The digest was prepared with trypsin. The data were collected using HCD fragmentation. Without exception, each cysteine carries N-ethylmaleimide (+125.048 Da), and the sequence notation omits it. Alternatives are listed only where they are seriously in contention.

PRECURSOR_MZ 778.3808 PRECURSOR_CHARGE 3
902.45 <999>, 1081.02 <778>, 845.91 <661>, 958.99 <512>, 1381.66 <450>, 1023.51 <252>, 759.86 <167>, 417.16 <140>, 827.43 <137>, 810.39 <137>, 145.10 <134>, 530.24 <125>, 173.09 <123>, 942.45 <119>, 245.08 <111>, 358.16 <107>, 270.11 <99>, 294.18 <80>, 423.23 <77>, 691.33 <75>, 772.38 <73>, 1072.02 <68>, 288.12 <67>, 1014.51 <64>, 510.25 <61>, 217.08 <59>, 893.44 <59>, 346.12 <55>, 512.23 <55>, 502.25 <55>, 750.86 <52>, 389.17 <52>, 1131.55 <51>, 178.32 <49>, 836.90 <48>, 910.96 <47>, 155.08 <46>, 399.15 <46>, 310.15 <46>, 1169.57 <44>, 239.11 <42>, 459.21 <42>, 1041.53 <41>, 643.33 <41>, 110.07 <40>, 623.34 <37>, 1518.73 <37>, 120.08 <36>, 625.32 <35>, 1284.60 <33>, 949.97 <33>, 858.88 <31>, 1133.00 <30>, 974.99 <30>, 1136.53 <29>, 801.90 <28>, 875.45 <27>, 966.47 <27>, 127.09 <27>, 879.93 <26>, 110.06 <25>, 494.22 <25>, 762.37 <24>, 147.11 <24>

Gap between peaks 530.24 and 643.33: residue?
Between the peaks lies a gap of 113.09, matching leucine or isoleucine (L/I), for which the residue mass is 113.08.

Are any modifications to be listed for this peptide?
None.

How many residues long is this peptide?
A total of 21 residues.

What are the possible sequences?
ATDELIATHPDQVDGFLSEFK
Estimated confidence: confident

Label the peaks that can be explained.
147.11 is y1 +K, 294.18 is y2 +F, 510.25 is y4 +SE, 623.34 is y5 +L, 827.43 is y7 +GF, 942.45 is y8 +D, 1041.53 is y9 +V, 1169.57 is y10 +Q, 1284.60 is y11 +D, 1381.66 is y12 +P, 691.33 is y12++, 1518.73 is y13 +H, 759.86 is y13++, 810.39 is y14++ +T, 845.91 is y15++ +A, 902.45 is y16++ +I, 958.99 is y17++ +L, 1023.51 is y18++ +E, 1081.02 is y19++ +D, 1131.55 is y20++ +T, 173.09 is b2 +AT, 288.12 is b3 +D, 417.16 is b4 +E, 530.24 is b5 +L, 643.33 is b6 +I, 750.86 is y13-H2O++, 836.90 is y15-H2O++, 893.44 is y16-H2O++, 949.97 is y17-H2O++, 1014.51 is y18-H2O++, 1072.02 is y19-H2O++, 155.08 is b2-H2O, 270.11 is b3-H2O, 399.15 is b4-H2O, 512.23 is b5-H2O, 625.32 is b6-H2O, 145.10 is a2, 389.17 is a4, 502.25 is a5, 772.38 is prec-H2O+++, 217.08 is int(TD), 239.11 is int(TH), 245.08 is int(DE), 310.15 is int(ATH), 346.12 is int(TDE), 358.16 is int(DEL), 459.21 is int(TDEL), 110.07 is immonium H, 120.08 is immonium F